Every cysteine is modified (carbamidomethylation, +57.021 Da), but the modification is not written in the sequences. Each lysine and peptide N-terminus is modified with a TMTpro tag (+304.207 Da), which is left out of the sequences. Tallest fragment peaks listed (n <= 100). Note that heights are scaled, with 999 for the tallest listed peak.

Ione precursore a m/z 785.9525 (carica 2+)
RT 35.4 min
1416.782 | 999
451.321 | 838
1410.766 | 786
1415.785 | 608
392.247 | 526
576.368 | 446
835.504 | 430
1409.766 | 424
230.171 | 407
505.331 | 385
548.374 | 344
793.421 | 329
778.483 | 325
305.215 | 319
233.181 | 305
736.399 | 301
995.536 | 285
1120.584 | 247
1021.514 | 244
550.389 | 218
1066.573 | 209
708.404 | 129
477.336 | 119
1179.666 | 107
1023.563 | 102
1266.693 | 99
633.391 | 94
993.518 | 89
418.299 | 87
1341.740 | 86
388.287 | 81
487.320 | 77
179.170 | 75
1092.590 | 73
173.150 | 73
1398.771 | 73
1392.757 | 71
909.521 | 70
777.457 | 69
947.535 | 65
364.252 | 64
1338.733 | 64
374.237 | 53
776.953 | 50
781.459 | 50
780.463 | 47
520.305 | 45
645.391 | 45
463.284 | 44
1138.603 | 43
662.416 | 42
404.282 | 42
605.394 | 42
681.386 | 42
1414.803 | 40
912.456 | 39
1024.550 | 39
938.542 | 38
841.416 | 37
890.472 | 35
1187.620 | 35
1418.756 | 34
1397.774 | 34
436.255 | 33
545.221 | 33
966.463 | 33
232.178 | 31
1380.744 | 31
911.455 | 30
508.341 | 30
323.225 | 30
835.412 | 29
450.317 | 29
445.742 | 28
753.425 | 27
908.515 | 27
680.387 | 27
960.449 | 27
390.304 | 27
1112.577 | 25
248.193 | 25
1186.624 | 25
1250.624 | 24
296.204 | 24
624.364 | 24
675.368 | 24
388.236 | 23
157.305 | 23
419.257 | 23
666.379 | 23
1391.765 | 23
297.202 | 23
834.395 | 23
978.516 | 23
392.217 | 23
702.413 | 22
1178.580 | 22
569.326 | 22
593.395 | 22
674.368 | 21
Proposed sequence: SLACGPMVK [99%]
Mods: only the fixed ones
Formula: C56[13C]14H121N13[15N]4O18S2
Calculated mass: 1569.8868 Da
Explained intensity: 50%
Observed mass: 1569.890 Da
Ions assigned: 451.32 -> y1 | 392.25 -> b1 | 576.37 -> b3 | 835.50 -> y5 | 505.33 -> b2 | 548.37 -> a3 | 793.42 -> b5 | 778.48 -> y4 | 305.22 -> tag ion | 736.40 -> b4 | 995.54 -> y6 | 1120.58 -> b8 | 1021.51 -> b7 | 550.39 -> y2 | 1066.57 -> y7 | 708.40 -> a4 | 477.34 -> a2 | 1179.67 -> y8 | 993.52 -> a7 | 487.32 -> b2-H2O | 1092.59 -> a8 | 777.46 -> precursor-H2O 2+ isotope | 364.25 -> a1 | 776.95 -> precursor-H2O 2+ | 890.47 -> b6 | 978.52 -> y6-NH3

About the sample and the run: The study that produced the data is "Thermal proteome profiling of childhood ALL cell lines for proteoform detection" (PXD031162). organism=Homo sapiens. Experimental condition: material: cells; health: childhood B cell precursor acute lymphoblastic leukemia; extract: soluble protein after heat treatment; fraction: 56. Enzyme: trypsin. Acquisition: HCD on Q Exactive HF.